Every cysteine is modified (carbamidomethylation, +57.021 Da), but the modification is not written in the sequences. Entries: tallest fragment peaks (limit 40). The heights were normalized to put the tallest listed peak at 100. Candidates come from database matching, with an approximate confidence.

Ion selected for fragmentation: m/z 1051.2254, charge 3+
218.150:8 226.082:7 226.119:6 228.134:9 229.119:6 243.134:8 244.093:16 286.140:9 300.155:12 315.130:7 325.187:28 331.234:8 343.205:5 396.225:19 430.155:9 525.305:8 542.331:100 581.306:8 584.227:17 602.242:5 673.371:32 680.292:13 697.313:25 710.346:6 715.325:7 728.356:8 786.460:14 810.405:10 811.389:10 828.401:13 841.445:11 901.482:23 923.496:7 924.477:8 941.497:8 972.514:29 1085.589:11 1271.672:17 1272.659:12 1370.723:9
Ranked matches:
1. NEADATILIGGGGLTGVELVGELADIMPNLAK (very high)
PTMs: none
Molecular formula: C137H231N35O47S
Matched intensity: 88%
Precursor neutral mass: 3150.654 Da
Order not shown by the fragments: N1-E2, A5-T6, G10-L19, G21-E22, P28-N29, A31-K32
Peak assignments:
- y2, 218.150
- y3, 331.234
- y5, 542.331
- y6, 673.371
- y7, 786.460
- y8, 901.482
- y9, 972.514
- y10, 1085.589
- y12, 1271.672
- y13, 1370.723
- b2, 244.093
- b3, 315.130
- b4, 430.155
- b6, 602.242
- b7, 715.325
- b8, 828.401
- b9, 941.497
- y5-NH3, 525.305
- b2-H2O, 226.082
- b6-H2O, 584.227
- b7-H2O, 697.313
- b8-H2O, 810.405
- b8-NH3, 811.389
- b9-H2O, 923.496
- b9-NH3, 924.477
- internal NL, 228.134
- internal VE, 229.119
- internal EL, 243.134
- internal GVE, 286.140
- internal GEL, 300.155
- internal PNL, 325.187
- internal PNLA, 396.225

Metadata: Proteomics-type runs of Bacillus samples. Conditions of this sample: organism: Bacillus sp. Digestion was done with trypsin.